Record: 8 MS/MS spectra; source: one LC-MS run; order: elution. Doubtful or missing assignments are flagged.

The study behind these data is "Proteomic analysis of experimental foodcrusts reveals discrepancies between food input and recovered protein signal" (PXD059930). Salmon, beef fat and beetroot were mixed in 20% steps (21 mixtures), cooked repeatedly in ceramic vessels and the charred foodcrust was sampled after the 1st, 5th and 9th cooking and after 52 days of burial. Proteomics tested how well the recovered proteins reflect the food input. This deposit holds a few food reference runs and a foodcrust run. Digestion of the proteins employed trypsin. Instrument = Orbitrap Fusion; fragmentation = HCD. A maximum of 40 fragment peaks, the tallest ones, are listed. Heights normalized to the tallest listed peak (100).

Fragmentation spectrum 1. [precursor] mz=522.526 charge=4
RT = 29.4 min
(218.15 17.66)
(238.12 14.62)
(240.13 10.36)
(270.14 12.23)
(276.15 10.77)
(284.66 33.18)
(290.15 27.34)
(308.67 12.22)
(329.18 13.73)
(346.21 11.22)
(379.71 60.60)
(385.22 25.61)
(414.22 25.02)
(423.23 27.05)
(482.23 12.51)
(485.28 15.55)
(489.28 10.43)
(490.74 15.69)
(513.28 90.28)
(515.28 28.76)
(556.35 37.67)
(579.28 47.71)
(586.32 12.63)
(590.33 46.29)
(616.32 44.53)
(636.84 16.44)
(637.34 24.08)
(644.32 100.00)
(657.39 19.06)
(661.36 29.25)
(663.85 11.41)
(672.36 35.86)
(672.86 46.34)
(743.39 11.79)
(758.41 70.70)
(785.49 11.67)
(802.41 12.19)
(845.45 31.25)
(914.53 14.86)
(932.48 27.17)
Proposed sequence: IRDQMVATEQ[Deamidated]EKTPLQAK (confidence 35%) or IRDQMVATEQEKTPLQAK isolated at M+1 (confidence 35%)
Neutral mass: 2086.075 Da
Annotation (top candidate): 218.15 [y2]; 329.18 [y3-NH3]; 346.21 [y3]; 385.22 [b3]; 485.28 [a4]; 513.28 [b4]; 556.35 [y5]; 616.32 [a5]; 637.34 [y11++]; 644.32 [b5]; 657.39 [y6]; 663.85 [y12-H2O++]; 672.86 [y12++]; 743.39 [b6]; 785.49 [y7]; 914.53 [y8]

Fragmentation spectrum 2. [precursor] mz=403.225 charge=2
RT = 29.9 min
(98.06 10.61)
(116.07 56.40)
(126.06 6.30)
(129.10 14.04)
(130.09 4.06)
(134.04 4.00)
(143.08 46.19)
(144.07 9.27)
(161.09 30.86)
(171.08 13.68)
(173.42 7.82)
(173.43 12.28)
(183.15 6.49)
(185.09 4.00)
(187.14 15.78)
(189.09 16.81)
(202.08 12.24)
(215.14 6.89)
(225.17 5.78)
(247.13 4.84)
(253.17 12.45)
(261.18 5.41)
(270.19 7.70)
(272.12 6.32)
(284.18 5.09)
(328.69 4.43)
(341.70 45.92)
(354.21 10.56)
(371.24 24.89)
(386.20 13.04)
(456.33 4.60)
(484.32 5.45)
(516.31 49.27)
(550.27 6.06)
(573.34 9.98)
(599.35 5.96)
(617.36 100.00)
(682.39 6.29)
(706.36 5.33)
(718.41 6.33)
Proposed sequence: STTLRID (confidence 99%)
Modifications: none
Elemental formula: C33H60N10O13
Protein: Calcium-transporting ATPase (atp2a1l, A0A1S3NFL1)
Residues: 170-176
Neutral mass: 804.435 Da
Annotation: 134.04 [y1]; 161.09 [a2]; 171.08 [b2-H2O]; 187.14 [int TL-CO]; 189.09 [b2]; 215.14 [int TL]; 247.13 [y2]; 270.19 [int LR]; 272.12 [b3-H2O]; 371.24 [int TLR]; 386.20 [y3-NH3]; 484.32 [int TLRI]; 516.31 [y4]; 599.35 [y5-H2O]; 617.36 [y5]; 718.41 [y6]

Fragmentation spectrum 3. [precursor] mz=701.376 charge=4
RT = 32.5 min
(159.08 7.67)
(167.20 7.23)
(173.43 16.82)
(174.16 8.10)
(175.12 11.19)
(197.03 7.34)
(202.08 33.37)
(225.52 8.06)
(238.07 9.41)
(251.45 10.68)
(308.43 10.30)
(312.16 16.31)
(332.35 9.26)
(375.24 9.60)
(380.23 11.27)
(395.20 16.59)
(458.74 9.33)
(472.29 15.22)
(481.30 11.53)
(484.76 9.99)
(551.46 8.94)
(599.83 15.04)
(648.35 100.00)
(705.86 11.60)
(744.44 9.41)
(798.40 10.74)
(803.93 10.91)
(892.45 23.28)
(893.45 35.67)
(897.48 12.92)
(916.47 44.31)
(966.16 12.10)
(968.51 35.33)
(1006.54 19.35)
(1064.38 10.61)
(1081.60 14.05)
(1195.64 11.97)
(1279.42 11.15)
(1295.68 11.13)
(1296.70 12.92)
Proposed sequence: ASEASRPVVALNPVDPPGKPEVTDVTR isolated at M+1 (confidence 90%)
Modifications: none
Elemental formula: C121H201N35O41
Neutral mass: 2801.475 Da (M+1 peak)
Annotation: 159.08 [b2]; 175.12 [y1]; 312.16 [int PVD]; 375.24 [y3]; 380.23 [int PPGK]; 458.74 [y8++]; 484.76 [b10++]; 599.83 [y11++]; 648.35 [y12++]; 705.86 [y13++]; 798.40 [b8]; 803.93 [y15++]; 897.48 [b9]; 916.47 [y8]; 968.51 [b10]; 1081.60 [b11]; 1195.64 [b12]; 1295.68 [y12]

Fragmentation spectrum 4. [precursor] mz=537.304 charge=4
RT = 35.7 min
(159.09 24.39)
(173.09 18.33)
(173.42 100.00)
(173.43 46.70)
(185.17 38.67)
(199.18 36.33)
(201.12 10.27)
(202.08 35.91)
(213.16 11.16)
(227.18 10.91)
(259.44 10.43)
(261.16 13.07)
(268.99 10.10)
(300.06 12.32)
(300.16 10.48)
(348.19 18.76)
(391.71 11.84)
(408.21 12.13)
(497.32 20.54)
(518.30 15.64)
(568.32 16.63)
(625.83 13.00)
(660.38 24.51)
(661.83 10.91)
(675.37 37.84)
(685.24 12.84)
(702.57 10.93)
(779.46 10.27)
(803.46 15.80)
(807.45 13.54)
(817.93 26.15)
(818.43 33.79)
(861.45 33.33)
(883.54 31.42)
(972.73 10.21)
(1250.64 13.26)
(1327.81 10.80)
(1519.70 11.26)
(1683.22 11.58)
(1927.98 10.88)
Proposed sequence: LITAIGEVVN[Deamidated]HDPVVGDRLK (confidence 90%)
Modifications: deamidation on N10
Elemental formula: C95H160N26O30
Protein: Alpha-1,4 glucan phosphorylase (pygma, A0A1S3L2W8)
Residues: 623-642
Neutral mass: 2145.187 Da
Annotation: 199.18 [a2]; 227.18 [b2]; 300.16 [int IGE]; 568.32 [y10++]; 625.83 [y11++]; 675.37 [y12++]; 779.46 [b8-H2O]; 817.93 [y15++]; 818.43 [y15++ M+1]; 883.54 [y8]; 1250.64 [y11]

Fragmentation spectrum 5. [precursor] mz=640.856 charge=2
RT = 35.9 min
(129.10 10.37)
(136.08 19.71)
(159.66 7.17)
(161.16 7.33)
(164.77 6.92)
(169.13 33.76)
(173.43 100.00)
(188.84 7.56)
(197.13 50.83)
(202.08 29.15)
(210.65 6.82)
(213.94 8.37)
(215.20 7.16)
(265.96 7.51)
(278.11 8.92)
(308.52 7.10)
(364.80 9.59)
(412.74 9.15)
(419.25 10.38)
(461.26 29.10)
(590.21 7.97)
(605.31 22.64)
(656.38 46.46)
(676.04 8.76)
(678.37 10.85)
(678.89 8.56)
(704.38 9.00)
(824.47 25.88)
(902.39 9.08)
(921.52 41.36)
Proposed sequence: PVYPPAPPAFPK (confidence 85%)
Modifications: none
Elemental formula: C65H93N13O14
Neutral mass: 1279.697 Da
Annotation: 129.10 [y1-H2O]; 136.08 [Imm-Y]; 169.13 [a2]; 197.13 [b2]; 412.74 [y8++]; 461.26 [y9++]; 656.38 [y6]; 704.38 [b7-H2O]; 824.47 [y8]; 921.52 [y9]

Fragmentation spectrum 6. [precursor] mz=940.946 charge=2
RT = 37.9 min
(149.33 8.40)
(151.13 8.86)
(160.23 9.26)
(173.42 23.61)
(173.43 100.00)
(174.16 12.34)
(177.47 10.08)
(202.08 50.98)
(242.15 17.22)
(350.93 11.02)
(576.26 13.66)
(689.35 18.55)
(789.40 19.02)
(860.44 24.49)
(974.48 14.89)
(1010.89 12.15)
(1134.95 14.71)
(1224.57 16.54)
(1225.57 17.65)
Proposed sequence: IQNNWSYGEVLDENAK isolated at M+1 (confidence 90%)
Modifications: none
Elemental formula: C82H122N22O29
Protein: Ryanodine receptor 1 (ryr1b, A0ABM3FC04)
Residues: 2803-2818
Neutral mass: 1879.877 Da (M+1 peak)
Annotation: 242.15 [b2]; 576.26 [y5]; 689.35 [y6]; 974.48 [y9]; 1224.57 [y11]; 1225.57 [y11 M+1]

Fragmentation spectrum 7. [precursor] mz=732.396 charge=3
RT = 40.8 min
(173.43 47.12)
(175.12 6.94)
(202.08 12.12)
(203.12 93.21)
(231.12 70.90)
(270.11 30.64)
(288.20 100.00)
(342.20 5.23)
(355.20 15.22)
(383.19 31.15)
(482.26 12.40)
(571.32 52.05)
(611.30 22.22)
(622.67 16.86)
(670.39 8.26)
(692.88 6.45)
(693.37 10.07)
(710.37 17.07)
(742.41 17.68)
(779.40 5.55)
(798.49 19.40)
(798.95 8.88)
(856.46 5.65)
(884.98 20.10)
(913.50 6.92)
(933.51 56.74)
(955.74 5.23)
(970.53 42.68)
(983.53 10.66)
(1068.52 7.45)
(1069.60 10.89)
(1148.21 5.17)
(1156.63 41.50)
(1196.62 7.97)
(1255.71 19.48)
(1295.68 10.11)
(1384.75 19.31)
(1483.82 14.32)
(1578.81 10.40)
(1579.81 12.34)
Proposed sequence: VMVPGDIVEVSVGDKVPADIR (confidence 99%)
Modifications: none
Elemental formula: C96H163N25O31S
Protein: Calcium-transporting ATPase (atp2a1l, A0A1S3NFL1)
Residues: 144-164
Neutral mass: 2194.166 Da
Annotation: 175.12 [y1]; 203.12 [a2]; 231.12 [b2]; 270.11 [int PGD]; 288.20 [y2]; 342.20 [int IVE]; 383.19 [int PGDI]; 482.26 [int PGDIV]; 571.32 [y5]; 611.30 [int PGDIVE]; 622.67 [y18+++]; 670.39 [y6]; 692.88 [y13++]; 693.37 [y13++ M+1]; 742.41 [y14++]; 798.49 [y7]; 798.95 [y15++]; 856.46 [y16++]; 884.98 [y17++]; 913.50 [y8]; 933.51 [y18++]; 970.53 [y9]; 1069.60 [y10]; 1156.63 [y11]; 1255.71 [y12]; 1384.75 [y13]; 1483.82 [y14]

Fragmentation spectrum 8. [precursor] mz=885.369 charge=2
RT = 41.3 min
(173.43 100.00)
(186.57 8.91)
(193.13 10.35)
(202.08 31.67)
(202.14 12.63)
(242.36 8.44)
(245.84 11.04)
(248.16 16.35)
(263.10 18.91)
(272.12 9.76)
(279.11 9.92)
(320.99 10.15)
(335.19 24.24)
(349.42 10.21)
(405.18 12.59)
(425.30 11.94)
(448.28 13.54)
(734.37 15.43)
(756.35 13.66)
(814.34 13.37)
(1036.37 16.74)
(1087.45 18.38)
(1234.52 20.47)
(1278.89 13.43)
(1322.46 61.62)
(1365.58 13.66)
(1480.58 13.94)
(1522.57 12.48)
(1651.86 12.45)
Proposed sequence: AAFDMFDTDGGGDISTK with a sodium ion in place of a proton (+21.982 Da); the site is not settled (confidence 90%)
Neutral mass: 1768.723 Da
Annotation: 248.16 [y2]; 263.10 [int FD]; 335.19 [y3]; 405.18 [b4]; 448.28 [y4]; 734.37 [y8]; 814.34 [y15++]; 1036.37 [b9]; 1087.45 [y11]; 1234.52 [y12]; 1322.46 [b13]; 1365.58 [y13]; 1480.58 [y14]; 1522.57 [b15]